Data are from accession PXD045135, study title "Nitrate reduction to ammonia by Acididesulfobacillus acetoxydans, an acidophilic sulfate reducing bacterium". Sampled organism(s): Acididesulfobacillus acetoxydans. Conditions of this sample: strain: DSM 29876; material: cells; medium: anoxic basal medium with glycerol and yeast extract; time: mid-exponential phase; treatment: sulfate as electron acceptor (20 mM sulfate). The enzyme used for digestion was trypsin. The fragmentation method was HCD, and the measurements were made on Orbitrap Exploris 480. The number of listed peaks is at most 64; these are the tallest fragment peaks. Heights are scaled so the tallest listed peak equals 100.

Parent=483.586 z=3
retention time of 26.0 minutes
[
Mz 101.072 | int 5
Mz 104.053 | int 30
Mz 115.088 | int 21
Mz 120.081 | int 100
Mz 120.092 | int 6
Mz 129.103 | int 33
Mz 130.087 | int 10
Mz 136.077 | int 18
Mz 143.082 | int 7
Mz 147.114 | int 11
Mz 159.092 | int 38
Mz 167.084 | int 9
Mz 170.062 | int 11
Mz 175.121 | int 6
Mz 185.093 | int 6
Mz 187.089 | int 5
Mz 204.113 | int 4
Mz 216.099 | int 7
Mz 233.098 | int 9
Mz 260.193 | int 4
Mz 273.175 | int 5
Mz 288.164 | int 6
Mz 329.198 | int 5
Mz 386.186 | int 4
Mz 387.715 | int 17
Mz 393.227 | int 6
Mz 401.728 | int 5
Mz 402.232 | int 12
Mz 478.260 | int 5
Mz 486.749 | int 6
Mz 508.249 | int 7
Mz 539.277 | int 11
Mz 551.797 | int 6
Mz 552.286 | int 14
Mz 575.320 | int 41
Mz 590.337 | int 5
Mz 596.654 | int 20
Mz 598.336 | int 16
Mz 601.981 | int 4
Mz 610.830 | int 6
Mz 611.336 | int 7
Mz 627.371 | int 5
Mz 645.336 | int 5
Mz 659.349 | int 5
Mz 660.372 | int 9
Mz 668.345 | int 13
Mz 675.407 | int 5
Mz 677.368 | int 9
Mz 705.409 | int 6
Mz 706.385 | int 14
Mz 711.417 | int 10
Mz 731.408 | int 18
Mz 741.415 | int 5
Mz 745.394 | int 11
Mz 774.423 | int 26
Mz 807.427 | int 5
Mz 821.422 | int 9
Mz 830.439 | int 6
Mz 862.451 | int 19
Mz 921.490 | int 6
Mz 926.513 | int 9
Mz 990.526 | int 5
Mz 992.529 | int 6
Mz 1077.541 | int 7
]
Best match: AAWQAFPSWKEK (confident)
Elemental formula: C70H97N17O17
Theoretical neutral mass: 1447.7248 Da
Explained intensity: 42%
Backbone bonds with an ion: 7 of 11
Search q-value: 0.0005
Protein match: Aldehyde dehydrogenase B (DEACI_0771, A0A8S0WW96)
Position in protein: 54-65
Observed mass: 1447.736 Da
Residues the ladder does not order: W3-Q4, W9-E11
Peak labels:
101.072  immonium Q
115.088  a2
120.081  immonium F
129.103  y1-H2O
130.087  y1-NH3
143.082  b2
147.114  y1
159.092  immonium W
386.186  AWQ internal
387.715  y6^2
551.797  y9-H2O^2
552.286  y9-NH3^2
590.337  y4
677.368  y5
774.423  y6
921.490  y7
992.529  y8
Apparently also in the isolation window: FGVRPSTISQMADRLEK, 4+, precursor 484.51. Ions: y5 660.372, y6 731.408, y7 862.451, y9 1077.541